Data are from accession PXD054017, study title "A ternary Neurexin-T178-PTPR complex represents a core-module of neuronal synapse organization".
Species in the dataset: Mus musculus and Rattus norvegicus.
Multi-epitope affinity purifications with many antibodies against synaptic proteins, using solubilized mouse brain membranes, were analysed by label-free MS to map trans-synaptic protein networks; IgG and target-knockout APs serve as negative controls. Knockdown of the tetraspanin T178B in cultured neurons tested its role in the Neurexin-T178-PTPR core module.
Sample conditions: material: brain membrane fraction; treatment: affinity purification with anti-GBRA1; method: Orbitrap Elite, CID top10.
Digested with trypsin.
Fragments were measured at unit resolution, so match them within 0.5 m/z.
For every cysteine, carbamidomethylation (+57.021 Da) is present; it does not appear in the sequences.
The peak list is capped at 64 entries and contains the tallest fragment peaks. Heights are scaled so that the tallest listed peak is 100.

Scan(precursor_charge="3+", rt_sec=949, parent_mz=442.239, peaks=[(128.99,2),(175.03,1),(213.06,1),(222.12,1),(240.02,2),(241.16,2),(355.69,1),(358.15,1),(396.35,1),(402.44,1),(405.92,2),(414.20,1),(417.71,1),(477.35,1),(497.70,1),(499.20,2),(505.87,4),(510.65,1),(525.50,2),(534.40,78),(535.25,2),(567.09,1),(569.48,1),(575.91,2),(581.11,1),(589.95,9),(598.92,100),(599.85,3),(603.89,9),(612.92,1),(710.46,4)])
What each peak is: [(710.46, "y8"), (505.87, "y11²⁺"), (534.40, "y12²⁺"), (598.92, "y13²⁺"), (589.95, "y13-H2O²⁺"), (240.02, "b2-H2O")]
Hits:
  KEGGSRPGGPGGIR - 99%
Mods: none | Theoretical neutral mass: 1323.7007 Da | Intensity explained: 82% | Bonds covered: 4 of 13 | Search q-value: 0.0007 | Measured neutral mass: 1323.695 Da | Residues whose order the peaks leave open: G4-R6, P7-R14